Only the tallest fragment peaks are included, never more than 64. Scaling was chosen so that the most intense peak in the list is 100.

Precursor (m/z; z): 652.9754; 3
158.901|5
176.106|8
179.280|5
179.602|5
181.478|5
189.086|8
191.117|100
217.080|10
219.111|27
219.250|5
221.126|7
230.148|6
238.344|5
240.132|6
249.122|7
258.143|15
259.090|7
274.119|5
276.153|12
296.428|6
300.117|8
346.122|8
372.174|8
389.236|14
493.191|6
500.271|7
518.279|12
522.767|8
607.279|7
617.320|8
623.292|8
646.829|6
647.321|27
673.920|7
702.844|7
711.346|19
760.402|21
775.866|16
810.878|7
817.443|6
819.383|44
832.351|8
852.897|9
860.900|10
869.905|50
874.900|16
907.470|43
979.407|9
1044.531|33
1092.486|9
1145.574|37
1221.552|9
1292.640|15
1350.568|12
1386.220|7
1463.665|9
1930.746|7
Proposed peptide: AFTSEEFTHFLEELT(+27.99)K
Chance of being right: 90%
Competing matches: none
PTMs: formylation on T15
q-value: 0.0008
Observed mass: 1955.904 Da
Order not fixed by the main ion series: A1-F2, T15-K16
What each peak is:
| m/z | ion |
|---|---|
| 189.086 | int TS |
| 191.117 | a2 |
| 217.080 | int SE |
| 219.111 | b2 |
| 221.126 | int FT-CO |
| 249.122 | int FT |
| 258.143 | y2-H2O |
| 259.090 | int EE |
| 276.153 | y2 |
| 346.122 | int SEE |
| 372.174 | int LEE |
| 389.236 | y3 |
| 493.191 | int SEEF |
| 500.271 | y4-H2O |
| 518.279 | y4 |
| 522.767 | y8^2 |
| 646.829 | y10^2 |
| 647.321 | y5 |
| 711.346 | y11^2 |
| 760.402 | y6 |
| 775.866 | y12^2 |
| 819.383 | y13^2 |
| 860.900 | y14-H2O^2 |
| 869.905 | y14^2 |
| 907.470 | y7 |
| 1044.531 | y8 |
| 1145.574 | y9 |
| 1292.640 | y10 |

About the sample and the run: The proteins underwent trypsin digestion. Spectra were acquired by HCD fragmentation; the instrument was Orbitrap Fusion Lumos.